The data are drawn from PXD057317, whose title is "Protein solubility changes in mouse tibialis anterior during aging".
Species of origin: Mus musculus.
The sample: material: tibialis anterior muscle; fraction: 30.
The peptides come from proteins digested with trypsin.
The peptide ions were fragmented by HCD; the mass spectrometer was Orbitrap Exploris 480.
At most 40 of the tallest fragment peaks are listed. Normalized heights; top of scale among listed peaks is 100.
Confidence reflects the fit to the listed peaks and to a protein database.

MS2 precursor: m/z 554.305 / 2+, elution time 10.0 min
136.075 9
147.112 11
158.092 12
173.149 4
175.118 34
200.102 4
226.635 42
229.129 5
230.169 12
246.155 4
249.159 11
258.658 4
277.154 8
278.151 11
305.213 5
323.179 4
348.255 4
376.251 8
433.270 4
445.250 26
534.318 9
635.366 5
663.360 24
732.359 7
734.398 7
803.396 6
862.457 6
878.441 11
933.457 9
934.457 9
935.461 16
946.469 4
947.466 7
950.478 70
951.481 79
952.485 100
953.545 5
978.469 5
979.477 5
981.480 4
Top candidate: [TMTpro]-AGTEAQAR 0.99
Modifications: a TMTpro tag on the N-terminus | Elemental formula: C39[13C]7H79N13[15N]2O16 | Calculated mass: 1106.6005 Da | Matched intensity: 26% | Cleavages seen: 7 of 7 | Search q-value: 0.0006 | Protein's organism: Mus musculus | Residues whose order the peaks leave open: none
Peaks accounted for: 158.092 y1-NH3 | 175.118 y1 | 229.129 y2-NH3 | 246.155 y2 | 305.213 whole tag | 348.255 a1 | 376.251 b1 | 433.270 b2 | 445.250 y4 | 534.318 b3 | 635.366 a4 | 663.360 b4 | 732.359 y7 | 734.398 b5 | 862.457 b6